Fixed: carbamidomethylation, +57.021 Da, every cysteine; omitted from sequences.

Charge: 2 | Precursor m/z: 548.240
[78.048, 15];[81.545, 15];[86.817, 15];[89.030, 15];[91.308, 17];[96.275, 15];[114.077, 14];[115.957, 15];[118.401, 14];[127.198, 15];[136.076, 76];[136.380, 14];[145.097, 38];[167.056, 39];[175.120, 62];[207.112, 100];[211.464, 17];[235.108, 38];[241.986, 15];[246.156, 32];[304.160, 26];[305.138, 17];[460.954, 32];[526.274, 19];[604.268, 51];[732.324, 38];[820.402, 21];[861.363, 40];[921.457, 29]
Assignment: AYEQANDER (0.99)
PTMs: none
Formula: C44H66N14O19
Calculated monoisotopic mass: 1094.4629 Da
Measured neutral mass: 1094.465 Da
Marked peaks:
- 175.120: y1
- 304.160: y2
- 604.268: y5
- 732.324: y6
- 861.363: y7
- 235.108: b2
- 207.112: a2
- 136.076: imm(Y)

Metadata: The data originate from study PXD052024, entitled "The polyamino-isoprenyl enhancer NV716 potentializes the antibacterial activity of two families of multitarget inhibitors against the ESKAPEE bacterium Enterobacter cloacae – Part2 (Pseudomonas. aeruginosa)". Sample from Pseudomonas aeruginosa BWHPSA046. The sample: strain: PAO1; material: total cell lysate; extract: streptavidin enrichment of desthiobiotin-clicked proteins. The digestion used trypsin. The instrument was Q Exactive Plus. The software merged each recognised isotope cluster into one peak at charge 1.